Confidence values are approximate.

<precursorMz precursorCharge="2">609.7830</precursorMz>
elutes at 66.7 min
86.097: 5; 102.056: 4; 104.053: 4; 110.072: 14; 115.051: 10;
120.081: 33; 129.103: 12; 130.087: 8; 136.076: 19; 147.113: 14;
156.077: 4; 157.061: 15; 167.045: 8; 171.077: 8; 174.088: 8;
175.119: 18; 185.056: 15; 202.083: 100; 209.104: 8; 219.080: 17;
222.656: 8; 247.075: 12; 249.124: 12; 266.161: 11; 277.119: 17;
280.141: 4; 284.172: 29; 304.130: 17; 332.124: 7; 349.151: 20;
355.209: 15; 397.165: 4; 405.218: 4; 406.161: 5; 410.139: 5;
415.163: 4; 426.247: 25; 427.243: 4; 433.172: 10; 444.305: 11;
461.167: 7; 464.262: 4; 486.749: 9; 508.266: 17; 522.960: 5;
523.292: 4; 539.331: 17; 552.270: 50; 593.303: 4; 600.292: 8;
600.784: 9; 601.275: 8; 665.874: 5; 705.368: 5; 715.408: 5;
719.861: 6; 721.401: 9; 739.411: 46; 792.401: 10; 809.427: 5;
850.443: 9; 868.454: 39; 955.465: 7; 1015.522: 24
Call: DMYSYDIRR
Match probability: 99%
PTMs: none; Calculated monoisotopic mass: 1217.5499 Da; Error: +1.3 ppm; From protein: Sarcosine dehydrogenase, mitochondrial (Sardh, Q99LB7); Protein positions: 437-445; Species: Mus musculus
Assignments:
mz,ion
86.097,imm L/I
104.053,imm M
136.076,imm Y
175.119,y1
219.080,a2
247.075,b2
405.218,y6^2
410.139,b3
444.305,y3
486.749,y7^2
552.270,y8^2
600.784,precursor-H2O^2
601.275,precursor-NH3^2
705.368,y5-NH3
792.401,y6-NH3
809.427,y6
955.465,y7-NH3
Likely co-fragmented peptide: SNFEEALAAHK [z=2] - y1 147.113, b2 202.083, y2 284.172, b3 349.151, y3 355.209, y4 426.247, y5 539.331, y7 739.411, y8 868.454, y9 1015.522

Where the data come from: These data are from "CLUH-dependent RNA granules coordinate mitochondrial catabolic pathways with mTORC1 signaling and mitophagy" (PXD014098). Sampled organism(s): Mus musculus. The study asks how the mRNA-binding protein CLUH organises mitochondrial metabolism in liver cells in response to nutrients. Label-free proteomics compared primary hepatocytes from liver-specific Cluh knockout mice and wild-type littermates, under basal glucose-rich medium and after 2 h of HBSS starvation. Conditions of this sample: material: primary hepatocytes; genotype: liver-specific Cluh knockout. Protease: trypsin. Instrument = Q Exactive; fragmentation = HCD.